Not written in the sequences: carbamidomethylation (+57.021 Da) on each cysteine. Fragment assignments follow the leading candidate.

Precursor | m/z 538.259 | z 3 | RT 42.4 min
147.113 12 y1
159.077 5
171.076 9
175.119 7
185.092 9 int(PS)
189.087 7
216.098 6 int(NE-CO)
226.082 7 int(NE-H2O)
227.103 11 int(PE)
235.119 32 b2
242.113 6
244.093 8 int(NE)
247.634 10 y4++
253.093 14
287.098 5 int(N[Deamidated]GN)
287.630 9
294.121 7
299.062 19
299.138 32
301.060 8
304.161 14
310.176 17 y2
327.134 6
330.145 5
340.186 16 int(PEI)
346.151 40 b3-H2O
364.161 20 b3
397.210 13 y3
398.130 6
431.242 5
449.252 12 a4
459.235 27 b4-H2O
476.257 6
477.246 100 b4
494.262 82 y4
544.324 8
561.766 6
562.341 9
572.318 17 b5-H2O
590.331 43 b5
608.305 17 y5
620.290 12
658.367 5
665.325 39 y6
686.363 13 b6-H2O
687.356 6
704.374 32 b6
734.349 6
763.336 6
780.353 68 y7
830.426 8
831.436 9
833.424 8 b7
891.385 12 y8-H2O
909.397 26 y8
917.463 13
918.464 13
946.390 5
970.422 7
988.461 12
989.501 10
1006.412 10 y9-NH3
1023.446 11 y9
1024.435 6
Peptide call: HPEIINEN[Deamidated]GNPSYK
Match confidence: 99%
Mods: deamidation on N8 | Formula: C70H105N19O25 | Theoretical neutral mass: 1611.7529 Da | Matched intensity: 70% | Cleavages seen: 12 of 13 | Protein: Thioredoxin domain-containing protein 12 (TXNDC12, O95881) | Species: Homo sapiens | Measured neutral mass: 1611.755 Da | Residues the ladder does not order: H1-P2

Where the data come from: Taxonomy: Homo sapiens. Conditions of this sample: strain: NB4; material: cells; medium: RPMI-1640; method: label-free nanoLC-MS/MS, Q Exactive, Top10 HCD. Method used for fragmentation: HCD.